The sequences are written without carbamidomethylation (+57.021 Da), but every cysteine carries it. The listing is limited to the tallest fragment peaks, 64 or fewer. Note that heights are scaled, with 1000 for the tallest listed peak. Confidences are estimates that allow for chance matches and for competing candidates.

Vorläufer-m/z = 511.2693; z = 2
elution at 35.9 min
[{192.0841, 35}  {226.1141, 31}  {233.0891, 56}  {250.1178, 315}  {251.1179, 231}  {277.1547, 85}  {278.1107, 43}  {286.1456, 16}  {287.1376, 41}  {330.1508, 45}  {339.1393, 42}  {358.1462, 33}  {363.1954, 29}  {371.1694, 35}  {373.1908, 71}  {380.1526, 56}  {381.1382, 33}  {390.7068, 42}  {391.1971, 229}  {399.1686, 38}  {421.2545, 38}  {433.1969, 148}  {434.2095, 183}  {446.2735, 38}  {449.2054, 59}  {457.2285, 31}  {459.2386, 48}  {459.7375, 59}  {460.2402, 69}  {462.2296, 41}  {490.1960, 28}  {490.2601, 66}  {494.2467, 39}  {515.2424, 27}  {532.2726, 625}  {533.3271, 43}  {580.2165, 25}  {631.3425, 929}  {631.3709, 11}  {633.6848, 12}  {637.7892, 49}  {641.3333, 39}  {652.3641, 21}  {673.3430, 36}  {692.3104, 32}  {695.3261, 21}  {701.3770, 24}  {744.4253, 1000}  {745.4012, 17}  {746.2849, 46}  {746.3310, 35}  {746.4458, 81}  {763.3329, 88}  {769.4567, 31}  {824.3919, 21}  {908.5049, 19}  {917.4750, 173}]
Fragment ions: y3 +EER (433.20), y4 +V (532.27), y5 +V (631.34), y6 +L (744.43), b2 +NY (278.11), b3 +L (391.20), b4 +V (490.26), y2-H2O (286.15), y2-NH3 (287.14), y4-NH3 (515.24), b3-H2O (373.19), a2 (250.12), internal-YL (277.15), internal-VVEE (457.23)
First choice: NYLVVEER
Conf.: 0.99
Mods: none
Molecular formula: C45H72N12O15
Monoisotopic mass: 1020.5240 Da
Mass error: +0.0 ppm
Residues the ladder does not order: N1-Y2, E6-R8

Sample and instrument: Taxon: Flavobacterium johnsoniae. Sample conditions: medium: CYE medium. Proteins were cut into peptides with trypsin. Analysis was carried out on timsTOF Pro.